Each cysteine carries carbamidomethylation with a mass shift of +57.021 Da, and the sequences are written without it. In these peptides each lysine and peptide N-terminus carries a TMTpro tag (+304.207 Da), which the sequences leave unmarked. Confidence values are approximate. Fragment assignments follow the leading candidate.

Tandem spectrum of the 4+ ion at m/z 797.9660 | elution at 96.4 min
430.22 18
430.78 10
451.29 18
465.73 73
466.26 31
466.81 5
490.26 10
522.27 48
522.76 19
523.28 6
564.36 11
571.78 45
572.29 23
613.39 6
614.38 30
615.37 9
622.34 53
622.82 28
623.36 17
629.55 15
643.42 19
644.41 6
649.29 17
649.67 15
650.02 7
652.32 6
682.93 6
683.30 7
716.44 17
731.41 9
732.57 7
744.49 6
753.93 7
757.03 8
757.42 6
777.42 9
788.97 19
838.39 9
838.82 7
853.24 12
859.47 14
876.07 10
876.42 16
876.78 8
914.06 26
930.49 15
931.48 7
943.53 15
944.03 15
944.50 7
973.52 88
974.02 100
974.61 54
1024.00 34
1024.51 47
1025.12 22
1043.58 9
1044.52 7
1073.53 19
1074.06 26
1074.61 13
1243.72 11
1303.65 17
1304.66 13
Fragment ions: y1 at 451.29 | y2 at 614.38 | y3 at 777.42 | y8 at 1303.65 | y8 2+ at 652.32 | y11 2+ at 974.02 | y11 3+ at 649.67 | y12 2+ at 1024.51 | y12 3+ at 683.30 | y13 2+ at 1074.06 | y14 3+ at 753.93 | b2 at 490.26 | b4 at 731.41 | b5 at 859.47 | b6 at 930.49 | b6 2+ at 465.73 | b7 at 1043.58 | b7 2+ at 522.27 | b8 2+ at 571.78 | b9 at 1243.72 | b9 2+ at 622.34 | b12 2+ at 944.03 | y2 isotope at 615.37 | b6 isotope at 931.48 | b7 isotope at 1044.52 | y8 isotope at 1304.66
Top candidate: ANLQQAIVTPLKPVDNTYYK (confidence 0.99)
Monoisotopic mass: 3187.8427 Da | Explained intensity: 49% | Bond coverage: 11 of 19 | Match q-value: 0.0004 | Species: Homo sapiens | Measured neutral mass: 3187.835 Da | Residues the ladder does not order: A1-N2, L3-Q4, P10-K12, P13-T17

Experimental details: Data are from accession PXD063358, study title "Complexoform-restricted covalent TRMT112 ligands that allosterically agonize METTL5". Sample origin: Homo sapiens. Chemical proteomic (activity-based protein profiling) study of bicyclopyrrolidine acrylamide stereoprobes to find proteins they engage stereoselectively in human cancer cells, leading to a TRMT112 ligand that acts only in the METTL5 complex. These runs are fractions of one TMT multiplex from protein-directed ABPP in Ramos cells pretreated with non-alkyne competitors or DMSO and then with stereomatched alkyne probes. Experimental condition: strain: Ramos; material: cells; extract: streptavidin enrichment of probe-labelled proteins (protein-directed ABPP); method: TMT multiplex, MS3, Orbitrap; multiplexed conditions: DMSO or competitors FWG-1A, FWG-1B, FWG-2A, FWG-2B (50 µM, 3 h) followed by alkyne probes FWG-3A, FWG-3B, FWG-4A, FWG-4B (10 µM, 1 h); fraction: 10. Digestion: trypsin. Fragmentation was carried out by CID. Fragment masses are of low resolution, good to about 0.5 m/z.